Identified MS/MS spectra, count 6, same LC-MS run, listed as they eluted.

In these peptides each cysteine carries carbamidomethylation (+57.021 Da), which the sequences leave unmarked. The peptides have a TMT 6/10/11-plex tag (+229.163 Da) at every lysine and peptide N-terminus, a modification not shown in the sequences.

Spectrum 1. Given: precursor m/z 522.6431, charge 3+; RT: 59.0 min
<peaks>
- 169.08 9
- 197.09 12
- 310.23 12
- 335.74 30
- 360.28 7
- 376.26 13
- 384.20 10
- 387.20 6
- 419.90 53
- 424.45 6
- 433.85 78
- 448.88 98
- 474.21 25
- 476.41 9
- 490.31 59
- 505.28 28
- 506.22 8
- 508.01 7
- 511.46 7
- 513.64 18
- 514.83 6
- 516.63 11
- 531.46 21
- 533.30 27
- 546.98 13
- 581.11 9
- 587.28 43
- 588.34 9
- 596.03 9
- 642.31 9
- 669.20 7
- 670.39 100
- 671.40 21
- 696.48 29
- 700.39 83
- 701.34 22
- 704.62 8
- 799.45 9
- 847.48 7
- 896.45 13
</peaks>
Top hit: GVFHPVIISPDR
Reliability: near certain
Next best: none found
Monoisotopic mass: 1564.8929 Da
Bond coverage: 8 of 11
Ion assignments: 335.74 b4++ | 384.20 b5++ | 387.20 y3+ | 433.85 b6++ | 448.88 y8++ | 474.21 y4+ | 490.31 b7++ | 505.28 a3+ | 516.63 parent-H2O+++ | 533.30 b3+ | 546.98 b8++ | 587.28 y5+ | 588.34 y5+ isotope | 670.39 b4+ | 671.40 b4+ isotope | 696.48 b11++ | 700.39 y6+ | 701.34 y6+ isotope | 799.45 y7+ | 896.45 y8+

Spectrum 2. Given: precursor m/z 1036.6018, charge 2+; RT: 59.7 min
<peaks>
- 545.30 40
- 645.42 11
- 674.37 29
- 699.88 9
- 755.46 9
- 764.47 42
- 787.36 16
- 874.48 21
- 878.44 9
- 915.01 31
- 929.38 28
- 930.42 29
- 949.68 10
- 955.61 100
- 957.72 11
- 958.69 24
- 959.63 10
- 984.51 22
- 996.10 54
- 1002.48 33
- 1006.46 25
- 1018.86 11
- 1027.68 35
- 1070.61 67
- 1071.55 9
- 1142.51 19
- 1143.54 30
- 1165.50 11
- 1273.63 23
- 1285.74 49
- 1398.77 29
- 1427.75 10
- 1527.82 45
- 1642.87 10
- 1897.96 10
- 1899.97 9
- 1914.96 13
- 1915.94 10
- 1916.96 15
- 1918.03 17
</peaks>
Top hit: SLDEISQPAQELKR
Reliability: near certain
Next best: none found
Monoisotopic mass: 2071.1679 Da
Bond coverage: 9 of 13
Ion assignments: 545.30 b3+ | 645.42 y3+ | 674.37 b4+ | 699.88 y10++ | 755.46 y11-H2O++ | 764.47 y11++ | 787.36 b5+ | 874.48 b6+ | 878.44 y13++ | 949.68 b13++ | 984.51 b7-H2O+ | 1002.48 b7+ | 1027.68 parent-H2O++ | 1070.61 y7+ | 1071.55 y7+ isotope | 1285.74 y9+ | 1398.77 y10+ | 1427.75 b11+ | 1527.82 y11+ | 1642.87 y12+ | 1897.96 b13+

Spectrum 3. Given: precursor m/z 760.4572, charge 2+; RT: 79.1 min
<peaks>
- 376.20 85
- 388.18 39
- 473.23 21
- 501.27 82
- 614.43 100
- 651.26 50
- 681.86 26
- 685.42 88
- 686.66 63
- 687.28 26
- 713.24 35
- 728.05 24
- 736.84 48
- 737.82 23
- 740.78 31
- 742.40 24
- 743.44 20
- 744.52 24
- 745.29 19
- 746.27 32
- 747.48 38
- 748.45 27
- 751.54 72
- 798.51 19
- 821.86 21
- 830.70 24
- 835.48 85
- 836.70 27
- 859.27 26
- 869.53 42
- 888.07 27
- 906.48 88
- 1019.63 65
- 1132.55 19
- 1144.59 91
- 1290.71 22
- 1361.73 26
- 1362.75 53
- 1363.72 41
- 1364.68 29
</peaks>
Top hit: SALIAALCDK
Reliability: near certain
Next best: none found
Monoisotopic mass: 1518.8845 Da
Bond coverage: 6 of 9
Ion assignments: 376.20 y1+ | 388.18 b2+ | 473.23 a3+ or y2-H2O+ | 501.27 b3+ | 614.43 b4+ | 651.26 y3+ | 685.42 b5+ | 751.54 parent-H2O++ | 835.48 y5+ | 869.53 b7+ | 906.48 y6+ | 1019.63 y7+ | 1132.55 y8+ | 1144.59 b9+

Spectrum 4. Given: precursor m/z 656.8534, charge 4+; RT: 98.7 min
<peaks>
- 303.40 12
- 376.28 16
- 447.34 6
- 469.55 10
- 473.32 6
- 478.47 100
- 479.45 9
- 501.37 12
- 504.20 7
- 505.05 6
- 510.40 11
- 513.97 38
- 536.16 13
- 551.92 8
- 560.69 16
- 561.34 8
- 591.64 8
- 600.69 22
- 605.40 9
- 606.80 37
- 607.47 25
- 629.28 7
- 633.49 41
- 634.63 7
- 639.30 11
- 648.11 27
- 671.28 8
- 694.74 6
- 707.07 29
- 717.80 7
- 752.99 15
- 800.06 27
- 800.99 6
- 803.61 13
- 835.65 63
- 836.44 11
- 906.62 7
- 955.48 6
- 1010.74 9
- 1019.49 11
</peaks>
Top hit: DPTFDTITYEWAPPGVTQK
Reliability: near certain
Next best: none found
Monoisotopic mass: 2623.3576 Da
Bond coverage: 10 of 18
Ion assignments: 303.40 y3++ | 376.28 y1+ | 478.47 y7++ | 504.20 y2+ | 510.40 b7++ | 513.97 y8++ | 605.40 y3+ | 606.80 y9++ | 633.49 b9-H2O++ | 671.28 y10++ | 707.07 b10++ | 752.99 y11++ | 800.06 b11++ | 803.61 y12++ | 835.65 b12++ | 906.62 b6+ | 955.48 y7+ | 1010.74 b16++ | 1019.49 b7+

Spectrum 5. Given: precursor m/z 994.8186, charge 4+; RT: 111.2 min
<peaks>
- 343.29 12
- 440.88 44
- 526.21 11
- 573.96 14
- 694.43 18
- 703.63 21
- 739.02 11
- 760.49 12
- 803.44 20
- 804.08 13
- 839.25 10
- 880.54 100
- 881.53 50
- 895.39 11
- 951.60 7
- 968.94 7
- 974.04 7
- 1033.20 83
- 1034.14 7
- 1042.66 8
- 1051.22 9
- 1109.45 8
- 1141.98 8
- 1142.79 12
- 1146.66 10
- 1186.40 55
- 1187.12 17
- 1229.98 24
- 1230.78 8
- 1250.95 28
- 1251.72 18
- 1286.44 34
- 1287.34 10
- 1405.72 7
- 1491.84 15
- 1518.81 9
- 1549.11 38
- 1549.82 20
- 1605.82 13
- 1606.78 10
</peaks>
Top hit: LPPGVDPAAVTSALSPEGVLSIQAAPASAQAPPPAAAK
Reliability: very likely
Next best: none found
Monoisotopic mass: 3975.2087 Da
Bond coverage: 9 of 37
Ion assignments: 343.29 b1+ | 440.88 y7++ | 573.96 b10++ | 703.63 y13++ or b13++ | 739.02 y14++ | 803.44 b15++ | 880.54 y7+ | 881.53 y7+ isotope | 895.39 y17++ | 951.60 y8+ | 1051.22 b20++ | 1141.98 b22-H2O++ | 1146.66 b10+ | 1186.40 y23++ | 1229.98 y24++ | 1250.95 b24++ | 1286.44 y25++ or b25++ | 1491.84 y30-H2O++ | 1518.81 b14+ | 1549.11 b31++ | 1605.82 b15+ | 1606.78 b15+ isotope

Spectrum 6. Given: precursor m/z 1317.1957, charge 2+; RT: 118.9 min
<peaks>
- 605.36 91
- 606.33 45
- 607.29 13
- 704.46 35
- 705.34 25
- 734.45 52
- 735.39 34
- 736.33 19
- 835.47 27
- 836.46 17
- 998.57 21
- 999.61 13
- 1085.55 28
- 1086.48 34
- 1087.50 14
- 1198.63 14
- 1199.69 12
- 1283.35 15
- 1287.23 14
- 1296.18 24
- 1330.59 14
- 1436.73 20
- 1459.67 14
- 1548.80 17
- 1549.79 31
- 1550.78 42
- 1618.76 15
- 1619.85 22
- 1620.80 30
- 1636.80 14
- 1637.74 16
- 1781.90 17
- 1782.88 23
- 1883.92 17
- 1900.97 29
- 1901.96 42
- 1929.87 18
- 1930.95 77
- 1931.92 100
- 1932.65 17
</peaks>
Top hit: FIDVPTLCEMLSYTPSSSK
Reliability: very likely
Next best: none found
Monoisotopic mass: 2632.3534 Da
Bond coverage: 8 of 18
Ion assignments: 605.36 b3+ | 606.33 b3+ isotope | 704.46 b4+ | 734.45 y5+ | 835.47 y6+ | 836.46 y6+ isotope | 998.57 y7+ | 999.61 y7+ isotope | 1085.55 y8+ | 1198.63 y9+ | 1199.69 y9+ isotope | 1548.80 b11+ | 1618.76 y12+ | 1929.87 y15+

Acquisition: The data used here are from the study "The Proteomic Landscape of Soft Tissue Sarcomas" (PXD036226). The sample derives from Homo sapiens. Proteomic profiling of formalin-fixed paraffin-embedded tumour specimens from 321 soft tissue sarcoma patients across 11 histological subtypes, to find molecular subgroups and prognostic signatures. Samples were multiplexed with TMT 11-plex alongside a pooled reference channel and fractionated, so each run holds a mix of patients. Sample details: material: formalin-fixed paraffin-embedded tumour tissue; clinical group: soft tissue sarcoma; mixed: 10 sarcoma patient samples plus pooled reference; fraction: high-pH fraction 04. Proteolysis: trypsin. Fragmentation by CID; spectra measured on Orbitrap Fusion Lumos. Fragment tolerance: 0.5 m/z.